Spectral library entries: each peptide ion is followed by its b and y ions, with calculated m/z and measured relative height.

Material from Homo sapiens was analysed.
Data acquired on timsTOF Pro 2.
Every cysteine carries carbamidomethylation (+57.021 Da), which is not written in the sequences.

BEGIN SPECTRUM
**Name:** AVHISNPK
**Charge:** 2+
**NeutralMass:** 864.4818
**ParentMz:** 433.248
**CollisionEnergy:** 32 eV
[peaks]
244.17	34 y2
308.17	100 b3
358.21	28 y3
421.26	18 b4
445.24	65 y4
558.32	18 y5
622.33	23 b6
695.38	24 y6
794.45	26 y7
END SPECTRUM

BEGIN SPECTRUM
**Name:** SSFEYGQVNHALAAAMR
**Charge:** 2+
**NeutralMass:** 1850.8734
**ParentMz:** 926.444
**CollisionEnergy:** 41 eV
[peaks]
306.16	100 y2
322.14	88 b3
377.20	22 y3
448.23	63 y4
451.18	34 b4
519.27	36 y5
614.25	67 b5
632.35	29 y6
703.39	43 y7
799.33	49 b7
840.45	14 y8
898.39	6 b8
954.49	40 y9
1012.44	9 b9
1053.56	40 y10
1181.62	8 y11
1238.64	62 y12
1475.69	26 b14
END SPECTRUM

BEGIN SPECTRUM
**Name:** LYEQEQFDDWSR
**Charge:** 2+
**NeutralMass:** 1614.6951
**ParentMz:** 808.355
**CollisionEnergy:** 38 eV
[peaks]
277.15	78 b2
406.20	45 b3
448.23	36 y3
534.26	24 b4
563.26	100 y4
678.28	72 y5
791.36	23 b6
825.35	32 y6
953.41	69 y7
1082.45	29 y8
1210.51	19 y9
1339.55	11 y10
END SPECTRUM

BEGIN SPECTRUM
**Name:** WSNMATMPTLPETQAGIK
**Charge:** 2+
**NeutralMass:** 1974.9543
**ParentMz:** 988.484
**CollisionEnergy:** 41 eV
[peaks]
388.16	100 b3
388.26	53 y4
519.20	64 b4
590.24	32 b5
691.29	72 b6
746.40	37 y7
822.33	56 b7
843.46	46 y8
919.38	32 b8
956.54	31 y9
1154.64	65 y11
1285.68	14 y12
1386.73	22 y13
END SPECTRUM

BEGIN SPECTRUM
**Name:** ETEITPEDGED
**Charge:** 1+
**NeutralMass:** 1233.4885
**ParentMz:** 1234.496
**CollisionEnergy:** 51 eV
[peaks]
473.22	38 b4
574.27	67 b5
661.23	100 y6
671.32	66 b6
762.28	81 y7
800.37	57 b7
875.36	7 y8
915.39	46 b8
972.42	48 b9
1101.46	33 b10
END SPECTRUM

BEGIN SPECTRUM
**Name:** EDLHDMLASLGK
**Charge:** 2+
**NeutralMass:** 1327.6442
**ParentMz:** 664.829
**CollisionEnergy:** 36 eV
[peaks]
204.13	30 y2
245.08	36 b2
317.22	28 y3
358.16	14 b3
404.25	23 y4
475.29	67 y5
495.22	28 b4
588.37	9 y6
610.25	65 b5
719.41	27 y7
741.29	51 b6
834.44	100 y8
854.37	37 b7
925.41	28 b8
971.50	19 y9
1012.44	28 b9
1084.58	11 y10
1125.52	8 b10
1182.55	6 b11
1199.61	4 y11
END SPECTRUM

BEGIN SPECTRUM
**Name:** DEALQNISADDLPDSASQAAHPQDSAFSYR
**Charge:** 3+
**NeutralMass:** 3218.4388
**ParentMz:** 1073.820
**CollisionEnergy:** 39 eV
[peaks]
316.11	43 b3
429.20	34 b4
557.26	16 b5
604.28	23 y10 2+
671.30	36 b6
730.35	22 y6
739.34	46 y13 2+
782.86	31 y14 2+
784.38	39 b7
871.42	41 b8
942.45	32 b9
967.93	40 y18 2+
1024.48	31 y19 2+
1070.49	27 y9
1075.49	43 b21 2+
1081.99	30 y20 2+
1139.50	17 y21 2+
1175.02	31 y22 2+
1218.54	100 y23 2+
1275.08	34 y24 2+
1285.59	5 b12
1332.10	44 y25 2+
1396.13	32 y26 2+
END SPECTRUM

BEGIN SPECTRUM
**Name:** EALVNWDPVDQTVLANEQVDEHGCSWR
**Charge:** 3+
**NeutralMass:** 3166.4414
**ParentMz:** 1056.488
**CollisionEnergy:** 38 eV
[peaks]
314.17	32 b3
413.24	34 b4
527.28	60 b5
608.26	15 y4
713.36	100 b6
794.33	73 y13 2+
828.39	96 b7
900.41	37 y15 2+
925.44	39 b8
931.38	23 y7
1072.48	25 y18 2+
1170.54	31 y20 2+
1228.05	34 y21 2+
1252.09	46 b22 2+
1321.09	46 y22 2+
1378.11	46 y23 2+
1427.65	43 y24 2+
END SPECTRUM

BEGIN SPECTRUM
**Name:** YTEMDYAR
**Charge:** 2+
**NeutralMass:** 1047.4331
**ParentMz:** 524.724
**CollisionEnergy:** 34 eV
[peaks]
409.22	49 y3
524.25	48 y4
655.29	90 y5
784.33	100 y6
885.38	82 y7
END SPECTRUM

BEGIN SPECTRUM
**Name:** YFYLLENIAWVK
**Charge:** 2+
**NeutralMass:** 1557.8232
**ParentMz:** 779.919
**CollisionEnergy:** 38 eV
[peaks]
311.14	63 b2
432.26	100 y3
474.20	57 b3
503.30	51 y4
587.29	46 b4
616.38	54 y5
730.42	33 y6
829.41	27 b6
859.47	16 y7
972.55	39 y8
1056.54	47 b8
1085.64	19 y9
1127.58	16 b9
1248.70	17 y10
END SPECTRUM

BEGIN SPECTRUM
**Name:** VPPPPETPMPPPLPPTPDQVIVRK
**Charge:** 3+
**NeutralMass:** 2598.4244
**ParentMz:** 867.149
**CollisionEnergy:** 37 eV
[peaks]
294.18	63 b3
477.79	100 y8 2+
625.37	88 y11 2+
742.49	37 y6
827.49	30 y15 2+
946.47	60 b9
954.57	69 y8
1043.52	9 b10
1152.67	76 y10
1153.63	47 y21 2+
1202.16	85 y22 2+
1249.73	17 y11
1350.71	31 b13
END SPECTRUM

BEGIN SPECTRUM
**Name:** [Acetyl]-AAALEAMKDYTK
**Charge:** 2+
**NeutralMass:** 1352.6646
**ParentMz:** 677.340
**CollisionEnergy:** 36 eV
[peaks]
526.25	100 y4
569.29	49 b6
700.33	77 b7
856.42	50 y7
985.47	53 y8
1169.59	64 y10
END SPECTRUM

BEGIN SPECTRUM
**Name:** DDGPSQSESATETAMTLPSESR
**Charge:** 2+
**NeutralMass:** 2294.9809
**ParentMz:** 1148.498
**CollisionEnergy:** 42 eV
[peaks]
478.23	41 y4
575.28	100 y5
600.23	50 b6
687.26	23 b7
688.36	18 y6
789.41	37 y7
816.30	17 b8
920.45	21 y8
974.37	40 b10
991.49	26 y9
1075.42	26 b11
1092.54	42 y10
1204.46	21 b12
1221.58	55 y11
1480.69	7 y14
1696.77	19 y16
END SPECTRUM

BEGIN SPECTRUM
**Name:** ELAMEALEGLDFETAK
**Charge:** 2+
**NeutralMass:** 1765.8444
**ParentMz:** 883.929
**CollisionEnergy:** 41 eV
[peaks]
445.21	100 b4
574.25	84 b5
758.38	76 b7
880.44	24 y8
1009.48	22 y9
1122.57	11 y10
1193.60	49 y11
END SPECTRUM